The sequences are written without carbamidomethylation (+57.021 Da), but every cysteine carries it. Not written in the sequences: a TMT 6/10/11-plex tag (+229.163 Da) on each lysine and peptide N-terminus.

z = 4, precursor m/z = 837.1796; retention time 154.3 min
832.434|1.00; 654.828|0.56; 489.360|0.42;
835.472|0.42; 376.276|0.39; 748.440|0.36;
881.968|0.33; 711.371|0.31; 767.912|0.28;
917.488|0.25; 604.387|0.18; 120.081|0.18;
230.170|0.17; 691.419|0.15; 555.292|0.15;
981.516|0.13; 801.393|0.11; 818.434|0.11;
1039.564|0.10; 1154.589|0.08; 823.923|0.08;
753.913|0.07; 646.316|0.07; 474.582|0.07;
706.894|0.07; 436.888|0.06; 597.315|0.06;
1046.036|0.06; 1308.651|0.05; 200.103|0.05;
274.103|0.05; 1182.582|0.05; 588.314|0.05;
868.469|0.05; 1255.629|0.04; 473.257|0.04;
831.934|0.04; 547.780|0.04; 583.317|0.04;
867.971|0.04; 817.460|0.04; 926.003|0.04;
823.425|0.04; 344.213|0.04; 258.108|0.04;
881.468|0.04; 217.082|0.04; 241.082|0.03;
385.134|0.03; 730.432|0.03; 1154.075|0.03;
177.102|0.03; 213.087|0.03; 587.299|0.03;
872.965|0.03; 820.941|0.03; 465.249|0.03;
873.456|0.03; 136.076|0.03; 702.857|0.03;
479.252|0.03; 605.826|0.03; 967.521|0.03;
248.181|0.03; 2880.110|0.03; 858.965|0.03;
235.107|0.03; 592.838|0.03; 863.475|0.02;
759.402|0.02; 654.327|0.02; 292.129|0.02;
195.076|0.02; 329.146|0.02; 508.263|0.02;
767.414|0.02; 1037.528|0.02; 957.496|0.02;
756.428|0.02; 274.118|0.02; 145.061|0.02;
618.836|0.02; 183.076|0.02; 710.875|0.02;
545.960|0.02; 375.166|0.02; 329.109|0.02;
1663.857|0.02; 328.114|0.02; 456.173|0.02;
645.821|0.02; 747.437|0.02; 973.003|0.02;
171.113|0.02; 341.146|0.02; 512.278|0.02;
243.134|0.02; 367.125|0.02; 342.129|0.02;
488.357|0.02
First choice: NENVDRHVDLLEVAQETDGFSGSDLK
Conf.: firm
Other possibilities: none
Mods: only the fixed ones; Calculated monoisotopic mass: 3344.6890 Da; Share of listed intensity explained: 86%; Protein: Outer mitochondrial transmembrane helix translocase (ATAD1, Q8NBU5); Organism: Homo sapiens
Fragment matches: 120.08 F immonium | 145.06 SG internal | 171.11 VA internal | 200.10 AQ internal | 217.08 TD internal | 230.17 whole tag | 235.11 FS internal | 243.13 LE internal | 258.11 QE internal | 274.10 TDG internal | 274.12 GFS-H2O internal | 292.13 GFS internal | 329.15 NVD internal | 344.21 b1 | 376.28 y1 | 436.89 b9+++ | 465.25 HVDL internal | 473.26 b2 | 474.58 b10+++ | 479.25 b6++ | 489.36 y2 | 508.26 VDRH internal | 512.28 b11+++ | 547.78 b7++ | 555.29 b12+++ | 587.30 b3 | 588.31 b13+++ | 597.32 b8++ | 604.39 y3 | 645.82 b9-H2O++ | 646.32 b9-NH3++ | 654.83 b9++ | 691.42 y4 | 702.86 b10-NH3++ | 711.37 b10++ | 730.43 y5-H2O | 748.44 y5 | 759.40 b11-NH3++ | 767.91 b11++ | 801.39 b5 | 817.46 y6-H2O | 823.43 b12-H2O++ | 823.92 b12-NH3++ | 832.43 b12++ | 835.47 y6 | 872.97 b13-H2O++ | 873.46 b13-NH3++ | 881.97 b13++ | 917.49 b14++ | 957.50 b6 | 973.00 b15-NH3++ | 981.52 b15++ | 1037.53 b16-NH3++ | 1039.56 y8 | 1046.04 b16++ | 1154.08 b18++ | 1154.59 y9 | 1182.58 b19++ | 1255.63 y10 | 1308.65 b9 | 1663.86 b12

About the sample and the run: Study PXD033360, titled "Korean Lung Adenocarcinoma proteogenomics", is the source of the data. Organism(s): Homo sapiens. The sample: material: lung tissue; clinical group: never-smoker lung adenocarcinoma without EGFR or ALK alteration; extract: tryptic peptides, high-pH reversed-phase fraction, global proteome; fraction: 15. Digestion enzyme: trypsin. Spectra from Q Exactive, fragmentation method HCD.